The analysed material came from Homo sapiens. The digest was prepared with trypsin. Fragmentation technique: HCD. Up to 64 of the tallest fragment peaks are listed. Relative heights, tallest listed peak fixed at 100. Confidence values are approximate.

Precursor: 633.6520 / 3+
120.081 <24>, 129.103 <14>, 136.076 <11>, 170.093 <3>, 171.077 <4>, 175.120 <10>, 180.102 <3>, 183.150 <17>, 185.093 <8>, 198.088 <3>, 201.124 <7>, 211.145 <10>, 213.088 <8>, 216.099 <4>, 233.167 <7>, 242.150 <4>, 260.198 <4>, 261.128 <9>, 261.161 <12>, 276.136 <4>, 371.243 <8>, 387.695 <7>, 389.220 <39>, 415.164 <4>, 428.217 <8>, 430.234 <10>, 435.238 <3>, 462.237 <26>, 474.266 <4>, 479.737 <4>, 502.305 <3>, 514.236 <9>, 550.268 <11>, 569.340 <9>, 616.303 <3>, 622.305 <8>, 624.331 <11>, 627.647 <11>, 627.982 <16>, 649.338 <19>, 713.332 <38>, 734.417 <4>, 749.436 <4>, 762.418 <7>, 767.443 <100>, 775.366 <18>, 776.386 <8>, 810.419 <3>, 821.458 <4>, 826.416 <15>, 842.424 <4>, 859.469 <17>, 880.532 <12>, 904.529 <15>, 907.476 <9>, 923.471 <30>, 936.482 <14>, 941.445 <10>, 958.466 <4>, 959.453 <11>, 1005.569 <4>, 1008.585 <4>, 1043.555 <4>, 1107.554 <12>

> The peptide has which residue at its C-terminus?
R, arginine.

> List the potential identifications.
QSFSVKDPSPLYDM[+15.9949]LR (prob. 99%)

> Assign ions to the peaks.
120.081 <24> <immonium F>, 129.103 <14> <none>, 136.076 <11> <immonium Y>, 170.093 <3> <none>, 171.077 <4> <none>, 175.120 <10> <y1>, 180.102 <3> <none>, 183.150 <17> <none>, 185.093 <8> <none>, 198.088 <3> <b2-H2O>, 201.124 <7> <none>, 211.145 <10> <none>, 213.088 <8> <none>, 216.099 <4> <b2>, 233.167 <7> <none>, 242.150 <4> <none>, 260.198 <4> <none>, 261.128 <9> <none>, 261.161 <12> <none>, 276.136 <4> <none>, 371.243 <8> <y3-CH4SO>, 387.695 <7> <b7-H2O^2>, 389.220 <39> <none>, 415.164 <4> <none>, 428.217 <8> <internal KDPS>, 430.234 <10> <internal SVKD>, 435.238 <3> <y3>, 462.237 <26> <y7^2>, 474.266 <4> <none>, 479.737 <4> <b9-H2O^2>, 502.305 <3> <none>, 514.236 <9> <none>, 550.268 <11> <y4>, 569.340 <9> <none>, 616.303 <3> <none>, 622.305 <8> <none>, 624.331 <11> <none>, 627.647 <11> <parent-H2O^3>, 627.982 <16> <parent-NH3^3>, 649.338 <19> <none>, 713.332 <38> <y5>, 734.417 <4> <none>, 749.436 <4> <none>, 762.418 <7> <y6-CH4SO>, 767.443 <100> <none>, 775.366 <18> <b7-NH3>, 776.386 <8> <none>, 810.419 <3> <none>, 821.458 <4> <none>, 826.416 <15> <y6>, 842.424 <4> <y14^2>, 859.469 <17> <y7-CH4SO>, 880.532 <12> <none>, 904.529 <15> <none>, 907.476 <9> <none>, 923.471 <30> <y7>, 936.482 <14> <none>, 941.445 <10> <none>, 958.466 <4> <b9-H2O>, 959.453 <11> <b9-NH3>, 1005.569 <4> <none>, 1008.585 <4> <none>, 1043.555 <4> <y9-CH4SO>, 1107.554 <12> <y9>

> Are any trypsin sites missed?
1 altogether: after K6.